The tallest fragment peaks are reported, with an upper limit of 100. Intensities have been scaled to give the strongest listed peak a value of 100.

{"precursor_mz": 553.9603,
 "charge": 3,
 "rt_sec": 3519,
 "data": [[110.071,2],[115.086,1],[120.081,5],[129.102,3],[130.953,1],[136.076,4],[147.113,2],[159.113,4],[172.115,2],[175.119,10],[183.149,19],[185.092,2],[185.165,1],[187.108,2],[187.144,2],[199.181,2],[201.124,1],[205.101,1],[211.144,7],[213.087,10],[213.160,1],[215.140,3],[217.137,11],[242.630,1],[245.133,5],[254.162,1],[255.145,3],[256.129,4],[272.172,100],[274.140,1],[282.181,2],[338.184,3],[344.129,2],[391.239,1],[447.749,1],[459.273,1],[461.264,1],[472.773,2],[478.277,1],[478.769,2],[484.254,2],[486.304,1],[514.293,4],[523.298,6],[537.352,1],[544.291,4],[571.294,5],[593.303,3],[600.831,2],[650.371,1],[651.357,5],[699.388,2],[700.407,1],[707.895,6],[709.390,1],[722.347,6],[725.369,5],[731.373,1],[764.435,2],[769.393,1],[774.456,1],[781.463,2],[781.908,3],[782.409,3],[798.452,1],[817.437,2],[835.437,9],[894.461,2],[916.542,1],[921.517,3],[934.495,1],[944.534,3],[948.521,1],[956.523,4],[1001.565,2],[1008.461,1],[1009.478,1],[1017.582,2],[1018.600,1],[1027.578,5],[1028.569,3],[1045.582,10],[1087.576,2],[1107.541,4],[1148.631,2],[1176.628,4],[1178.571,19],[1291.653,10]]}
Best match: PLAVRPFYTMPDPR, near certain, 99%
PTMs: none; Elemental formula: C77H118N20O19S; Explained intensity: 57%; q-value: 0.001; Observed mass: 1658.859 Da
Interpreted peaks: y2 (272.17) | a2 (183.15) | int PD (213.09) | y1 (175.12) | b9 (1045.58) | b2 (211.14) | b9^2 (523.30) | b9-H2O (1027.58) | y12^2 (725.37) | imm. F (120.08) | imm. Y (136.08) | b10 (1176.63) | b9-H2O^2 (514.29) | y13^2 M+1 (782.41) | b8 (944.53) | y2-NH3 (255.15) | y13^2 (781.91) | int MPD (344.13) | b3 (282.18) | b8^2 (472.77) | y4 (484.25) | a9 (1017.58) | a10 (1148.63) | int PD-CO (185.09) | b5 (537.35) | b7^2 (391.24) | y4^2 (242.63) | y2-H2O (254.16) | a8 (916.54) | y8-H2O (1008.46)

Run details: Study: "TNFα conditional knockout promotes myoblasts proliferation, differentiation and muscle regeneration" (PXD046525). Material from Mus musculus was analysed. The sample: material: primary myoblasts; genotype: floxed control (Tnf flox); time: 2 days differentiation; extract: nuclear protein fraction. Proteolysis was carried out with trypsin. MS/MS on Orbitrap Exploris 480, fragmentation by HCD.